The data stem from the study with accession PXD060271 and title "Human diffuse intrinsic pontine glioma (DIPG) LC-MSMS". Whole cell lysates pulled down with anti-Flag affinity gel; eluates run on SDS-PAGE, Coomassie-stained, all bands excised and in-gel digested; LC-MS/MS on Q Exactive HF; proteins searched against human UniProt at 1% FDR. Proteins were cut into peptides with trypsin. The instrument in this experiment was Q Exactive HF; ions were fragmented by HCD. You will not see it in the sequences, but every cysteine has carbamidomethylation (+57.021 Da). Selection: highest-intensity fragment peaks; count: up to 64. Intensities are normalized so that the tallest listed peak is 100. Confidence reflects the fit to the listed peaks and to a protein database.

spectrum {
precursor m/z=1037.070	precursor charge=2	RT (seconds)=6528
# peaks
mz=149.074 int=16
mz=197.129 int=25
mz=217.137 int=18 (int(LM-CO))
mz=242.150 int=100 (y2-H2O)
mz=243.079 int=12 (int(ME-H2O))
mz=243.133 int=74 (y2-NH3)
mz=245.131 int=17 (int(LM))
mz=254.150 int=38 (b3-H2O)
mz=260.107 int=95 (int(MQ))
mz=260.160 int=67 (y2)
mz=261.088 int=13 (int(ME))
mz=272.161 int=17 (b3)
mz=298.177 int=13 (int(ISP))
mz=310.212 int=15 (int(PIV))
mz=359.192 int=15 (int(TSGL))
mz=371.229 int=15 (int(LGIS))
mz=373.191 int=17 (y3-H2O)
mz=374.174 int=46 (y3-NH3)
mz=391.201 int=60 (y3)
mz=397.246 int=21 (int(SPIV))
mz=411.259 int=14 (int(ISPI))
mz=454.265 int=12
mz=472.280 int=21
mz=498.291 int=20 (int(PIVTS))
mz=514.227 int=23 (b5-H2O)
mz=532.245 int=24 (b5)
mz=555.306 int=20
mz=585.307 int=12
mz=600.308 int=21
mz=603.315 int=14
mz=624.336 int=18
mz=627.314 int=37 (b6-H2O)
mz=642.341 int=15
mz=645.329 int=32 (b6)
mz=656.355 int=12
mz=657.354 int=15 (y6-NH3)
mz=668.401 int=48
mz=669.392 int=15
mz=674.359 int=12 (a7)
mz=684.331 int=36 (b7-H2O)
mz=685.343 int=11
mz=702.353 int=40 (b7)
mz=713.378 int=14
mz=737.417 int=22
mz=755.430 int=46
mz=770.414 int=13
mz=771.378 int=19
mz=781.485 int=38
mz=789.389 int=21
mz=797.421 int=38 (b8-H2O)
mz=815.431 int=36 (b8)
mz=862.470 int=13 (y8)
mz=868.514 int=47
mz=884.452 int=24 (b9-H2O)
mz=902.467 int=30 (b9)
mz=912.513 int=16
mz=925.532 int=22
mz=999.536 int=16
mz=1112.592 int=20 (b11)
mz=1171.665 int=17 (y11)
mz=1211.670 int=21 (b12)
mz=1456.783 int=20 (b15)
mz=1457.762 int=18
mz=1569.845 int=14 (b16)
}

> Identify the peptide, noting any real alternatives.
GTLMELGISPIVTSGLIMQL [very high]

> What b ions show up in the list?
b3, b5, b6, b7, b8, b9, b11, b12, b15 and b16.